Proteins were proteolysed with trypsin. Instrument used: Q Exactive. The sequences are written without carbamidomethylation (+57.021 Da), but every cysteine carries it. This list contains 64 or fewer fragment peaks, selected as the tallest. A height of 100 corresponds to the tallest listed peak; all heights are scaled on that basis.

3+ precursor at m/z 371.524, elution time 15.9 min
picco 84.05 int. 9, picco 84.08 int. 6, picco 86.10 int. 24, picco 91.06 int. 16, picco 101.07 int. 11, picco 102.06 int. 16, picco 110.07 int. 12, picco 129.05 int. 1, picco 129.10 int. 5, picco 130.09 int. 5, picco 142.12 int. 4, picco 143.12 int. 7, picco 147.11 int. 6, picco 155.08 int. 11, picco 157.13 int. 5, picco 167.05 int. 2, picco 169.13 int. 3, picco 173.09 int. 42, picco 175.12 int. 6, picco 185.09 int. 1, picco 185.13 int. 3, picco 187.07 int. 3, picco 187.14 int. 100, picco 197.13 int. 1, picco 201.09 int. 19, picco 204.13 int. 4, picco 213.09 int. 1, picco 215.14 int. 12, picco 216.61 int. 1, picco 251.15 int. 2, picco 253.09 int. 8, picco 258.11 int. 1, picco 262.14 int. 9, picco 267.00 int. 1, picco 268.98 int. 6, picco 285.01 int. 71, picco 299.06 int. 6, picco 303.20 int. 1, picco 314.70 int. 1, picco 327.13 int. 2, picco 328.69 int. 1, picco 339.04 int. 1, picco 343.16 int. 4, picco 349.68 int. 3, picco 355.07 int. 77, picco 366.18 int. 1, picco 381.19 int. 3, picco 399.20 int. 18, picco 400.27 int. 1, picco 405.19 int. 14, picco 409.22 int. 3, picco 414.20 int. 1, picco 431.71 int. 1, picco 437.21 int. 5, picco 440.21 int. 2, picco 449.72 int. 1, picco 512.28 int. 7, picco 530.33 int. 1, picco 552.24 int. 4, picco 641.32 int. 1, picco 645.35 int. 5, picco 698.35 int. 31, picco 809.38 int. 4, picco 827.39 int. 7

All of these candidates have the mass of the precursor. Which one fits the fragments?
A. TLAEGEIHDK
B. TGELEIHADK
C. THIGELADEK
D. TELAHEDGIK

Best fit: A

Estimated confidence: 99%
Fragment ions:
- imm. E-H2O, 84.05
- imm. K-NH3, 84.08
- imm. L/I, 86.10
- imm. E, 102.06
- imm. H, 110.07
- y1-H2O, 129.10
- y1-NH3, 130.09
- y1, 147.11
- internal-LA-CO, 157.13
- internal-AE-CO, 173.09
- internal-LA, 185.13
- internal-EG, 187.07
- a2, 187.14
- b2-H2O, 197.13
- internal-AE, 201.09
- b2, 215.14
- internal-IH, 251.15
- internal-HD, 253.09
- internal-AEG, 258.11
- y2, 262.14
- y6 2+, 349.68
- internal-IHD, 366.18
- y3-H2O, 381.19
- y3, 399.20
- y7-H2O 2+, 405.19
- y7 2+, 414.20
- internal-GEIH, 437.21
- y8 2+, 449.72
- y4, 512.28
- y5, 641.32
- y6, 698.35
- y7-H2O, 809.38
- y7, 827.39
Likely co-fragmented peptide: PDNLVGK [z=2] - y2 204.13, b2 213.09, y3 303.20, b3 327.13, b4 440.21, y5 530.33, y6 645.35